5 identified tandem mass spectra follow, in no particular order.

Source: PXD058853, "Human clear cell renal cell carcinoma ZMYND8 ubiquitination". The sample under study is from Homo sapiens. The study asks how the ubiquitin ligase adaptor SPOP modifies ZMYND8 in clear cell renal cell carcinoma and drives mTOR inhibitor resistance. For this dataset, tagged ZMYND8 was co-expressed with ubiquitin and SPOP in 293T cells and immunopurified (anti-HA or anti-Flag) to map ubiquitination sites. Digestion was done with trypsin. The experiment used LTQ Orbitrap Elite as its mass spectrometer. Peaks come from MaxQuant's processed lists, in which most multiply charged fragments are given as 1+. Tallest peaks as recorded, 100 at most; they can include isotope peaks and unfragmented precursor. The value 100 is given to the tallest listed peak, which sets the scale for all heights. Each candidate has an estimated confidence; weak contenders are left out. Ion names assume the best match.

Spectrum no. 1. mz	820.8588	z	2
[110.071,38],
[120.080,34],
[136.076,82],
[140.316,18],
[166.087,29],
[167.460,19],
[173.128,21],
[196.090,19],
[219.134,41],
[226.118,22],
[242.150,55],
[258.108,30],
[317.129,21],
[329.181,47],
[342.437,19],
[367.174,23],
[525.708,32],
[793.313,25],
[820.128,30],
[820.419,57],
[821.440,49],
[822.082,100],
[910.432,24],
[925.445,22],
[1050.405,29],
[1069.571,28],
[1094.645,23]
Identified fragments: 219.134 = y2, 258.108 = b2, 793.313 = b6, 1050.405 = b8, 329.181 = y3-H2O, 136.076 = imm Y
Possible peptides: {"QEQEDYQEMLQSL": 0.85, "other": 0.15}
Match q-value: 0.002

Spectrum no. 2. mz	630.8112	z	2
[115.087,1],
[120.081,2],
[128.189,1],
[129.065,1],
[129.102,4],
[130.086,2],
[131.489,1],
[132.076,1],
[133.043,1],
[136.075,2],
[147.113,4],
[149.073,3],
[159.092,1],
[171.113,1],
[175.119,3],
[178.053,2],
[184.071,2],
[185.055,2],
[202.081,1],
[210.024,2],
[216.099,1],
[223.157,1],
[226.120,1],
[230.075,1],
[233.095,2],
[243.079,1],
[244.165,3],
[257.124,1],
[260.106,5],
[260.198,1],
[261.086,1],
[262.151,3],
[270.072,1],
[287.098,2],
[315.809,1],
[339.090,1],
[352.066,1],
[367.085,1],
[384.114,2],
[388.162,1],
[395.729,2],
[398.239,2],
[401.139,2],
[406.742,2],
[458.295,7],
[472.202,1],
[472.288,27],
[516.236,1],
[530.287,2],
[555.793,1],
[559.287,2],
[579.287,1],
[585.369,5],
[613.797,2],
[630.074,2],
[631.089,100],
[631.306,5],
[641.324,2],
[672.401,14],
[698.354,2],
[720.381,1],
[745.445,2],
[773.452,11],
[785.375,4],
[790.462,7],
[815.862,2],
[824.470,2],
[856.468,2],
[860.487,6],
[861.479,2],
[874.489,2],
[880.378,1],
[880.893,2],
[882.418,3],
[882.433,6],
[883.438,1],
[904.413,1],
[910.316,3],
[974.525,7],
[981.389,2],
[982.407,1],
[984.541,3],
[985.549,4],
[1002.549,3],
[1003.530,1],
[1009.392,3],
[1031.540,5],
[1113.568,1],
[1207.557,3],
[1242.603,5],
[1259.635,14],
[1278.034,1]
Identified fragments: 175.119 = y1, 262.151 = y2, 472.288 = y4, 585.369 = y5, 672.401 = y6, 773.452 = y7, 860.487 = y8, 974.525 = y9, 1031.540 = y10, 230.075 = b2, 287.098 = b3, 401.139 = b4, 270.072 = b3-NH3, 384.114 = b4-NH3, 202.081 = a2
Possible peptides: {"NN[+0.9840]GNSTSLPLSR": 0.90, "N[+0.9840]NGNSTSLPLSR": 0.05}

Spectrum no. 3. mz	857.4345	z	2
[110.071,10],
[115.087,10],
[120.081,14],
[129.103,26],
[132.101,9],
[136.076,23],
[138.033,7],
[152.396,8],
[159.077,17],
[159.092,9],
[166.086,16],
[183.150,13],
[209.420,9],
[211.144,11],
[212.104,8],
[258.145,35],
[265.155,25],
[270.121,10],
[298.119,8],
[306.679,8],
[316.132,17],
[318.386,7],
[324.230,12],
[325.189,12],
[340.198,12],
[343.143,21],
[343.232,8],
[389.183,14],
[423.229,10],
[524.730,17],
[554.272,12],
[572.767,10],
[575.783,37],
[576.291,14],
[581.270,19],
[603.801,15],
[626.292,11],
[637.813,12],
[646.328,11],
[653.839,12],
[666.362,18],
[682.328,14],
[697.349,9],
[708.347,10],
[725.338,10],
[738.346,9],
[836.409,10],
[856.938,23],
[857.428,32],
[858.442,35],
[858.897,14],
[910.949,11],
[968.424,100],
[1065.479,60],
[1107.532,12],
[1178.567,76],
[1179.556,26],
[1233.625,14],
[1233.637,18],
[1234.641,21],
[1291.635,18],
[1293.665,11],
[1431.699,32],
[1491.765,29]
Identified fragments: 166.086 = y1, 265.155 = y2, 423.229 = y4, 626.292 = b6, 968.424 = b9, 1065.479 = b10, 1178.567 = b11, 1291.635 = b12, 646.328 = b12++, 524.730 = b10-NH3++, 581.270 = b11-NH3++, 637.813 = b12-NH3++, 1431.699 = b14-H2O, 159.077 = int(TG), 183.150 = int(PL-CO), 211.144 = int(PL), 212.104 = int(NP), 258.145 = int(TGV), 324.230 = int(PLI), 325.189 = int(NPL), 340.198 = int(PNK), 343.143 = int(PMN), 666.362 = int(PMNPLI), 120.081 = imm F
Possible peptides: {"GDNPNKPMNPLITGVF": 0.90}
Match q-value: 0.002

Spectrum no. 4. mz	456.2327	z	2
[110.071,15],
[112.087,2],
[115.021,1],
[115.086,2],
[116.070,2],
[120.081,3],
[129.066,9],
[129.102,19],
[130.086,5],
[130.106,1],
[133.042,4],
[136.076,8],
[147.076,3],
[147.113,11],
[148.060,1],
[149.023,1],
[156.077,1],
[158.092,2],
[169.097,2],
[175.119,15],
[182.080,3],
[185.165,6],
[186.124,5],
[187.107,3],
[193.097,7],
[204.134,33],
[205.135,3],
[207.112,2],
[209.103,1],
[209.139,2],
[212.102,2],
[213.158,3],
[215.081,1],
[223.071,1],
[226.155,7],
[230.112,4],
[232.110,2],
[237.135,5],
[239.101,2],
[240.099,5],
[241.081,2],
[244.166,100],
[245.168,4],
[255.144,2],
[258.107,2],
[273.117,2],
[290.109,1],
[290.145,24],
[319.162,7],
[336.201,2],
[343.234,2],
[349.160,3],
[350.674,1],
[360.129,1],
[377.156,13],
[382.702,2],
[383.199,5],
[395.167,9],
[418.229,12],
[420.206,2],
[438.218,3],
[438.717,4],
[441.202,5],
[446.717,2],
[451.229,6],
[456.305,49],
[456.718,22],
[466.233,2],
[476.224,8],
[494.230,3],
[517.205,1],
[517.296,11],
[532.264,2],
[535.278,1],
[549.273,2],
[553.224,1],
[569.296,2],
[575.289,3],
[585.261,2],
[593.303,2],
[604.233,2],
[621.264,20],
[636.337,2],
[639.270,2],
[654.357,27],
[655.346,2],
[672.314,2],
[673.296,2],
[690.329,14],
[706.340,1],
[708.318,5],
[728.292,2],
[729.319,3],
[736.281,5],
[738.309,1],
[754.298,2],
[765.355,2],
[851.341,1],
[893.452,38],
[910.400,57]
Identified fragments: 147.113 = y1, 204.134 = y2, 319.162 = y3, 418.229 = y4, 517.296 = y5, 654.357 = y6, 258.107 = b2, 395.167 = b3, 494.230 = b4, 593.303 = b5, 765.355 = b7, 129.102 = y1-H2O, 130.086 = y1-NH3, 186.124 = y2-H2O, 187.107 = y2-NH3, 636.337 = y6-H2O, 382.702 = y7-H2O++, 383.199 = y7-NH3++, 240.099 = b2-H2O, 241.081 = b2-NH3, 377.156 = b3-H2O, 476.224 = b4-H2O, 575.289 = b5-H2O, 690.329 = b6-H2O, 230.112 = a2, 336.201 = int(HVV), 451.229 = int(HVVD), 110.071 = imm H, 130.106 = y1-H2O 13C, 205.135 = y2 13C
Possible peptides: {"EQHVVDGK": 0.99}
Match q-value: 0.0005

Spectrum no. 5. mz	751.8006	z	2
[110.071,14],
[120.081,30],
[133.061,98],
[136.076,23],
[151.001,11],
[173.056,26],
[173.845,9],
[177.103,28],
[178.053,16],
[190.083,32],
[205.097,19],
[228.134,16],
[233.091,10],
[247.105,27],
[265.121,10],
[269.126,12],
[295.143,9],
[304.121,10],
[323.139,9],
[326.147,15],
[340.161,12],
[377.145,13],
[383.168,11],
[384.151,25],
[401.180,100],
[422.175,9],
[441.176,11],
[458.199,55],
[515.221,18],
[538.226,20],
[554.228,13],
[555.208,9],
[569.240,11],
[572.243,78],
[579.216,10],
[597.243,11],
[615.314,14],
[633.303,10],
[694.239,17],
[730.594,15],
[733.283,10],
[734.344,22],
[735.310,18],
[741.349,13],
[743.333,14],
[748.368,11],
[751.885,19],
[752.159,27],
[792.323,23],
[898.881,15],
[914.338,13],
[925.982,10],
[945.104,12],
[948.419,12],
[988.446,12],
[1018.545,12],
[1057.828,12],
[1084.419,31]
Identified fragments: 133.061 = y1, 190.083 = y2, 247.105 = y3, 304.121 = y4, 401.180 = y5, 458.199 = y6, 515.221 = y7, 572.243 = y8, 735.310 = y9, 792.323 = y10, 205.097 = b2, 377.145 = b4, 173.056 = y2-NH3, 384.151 = y5-NH3, 441.176 = y6-NH3, 555.208 = y8-NH3, 579.216 = b6-H2O, 694.239 = b7-NH3, 914.338 = b9-NH3, 1084.419 = b12-H2O, 177.103 = a2, 269.126 = int(GGGP), 120.081 = imm F, 136.076 = imm Y
Possible peptides: {"GFGDGYNGYGGGPGGGN": 0.99}
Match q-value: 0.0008